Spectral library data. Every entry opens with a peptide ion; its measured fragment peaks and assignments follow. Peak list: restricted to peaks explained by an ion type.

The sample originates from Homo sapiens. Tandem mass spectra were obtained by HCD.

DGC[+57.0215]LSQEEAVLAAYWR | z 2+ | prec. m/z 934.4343
133.043  23 <imm(C(cam))>
175.119  15 <y1>
305.091  11 <a3>
333.086  82 <b3>
361.197  24 <y2>
446.170  10 <b4>
524.262  40 <y3>
595.298  43 <y4>
666.336  51 <y5>
779.419  79 <y6>
790.304  9 <b7>
878.489  35 <y7>
949.525  47 <y8>
990.387  11 <b9>
1078.568  65 <y9>
1207.612  68 <y10>
1317.655  9 <y11-H2O>
1318.649  13 <y11-NH3>
1335.672  47 <y11>
1404.682  9 <y12-H2O>
1405.679  12 <y12-NH3>
1422.703  100 <y12>
1535.779  20 <y13>
Confidence: 0.99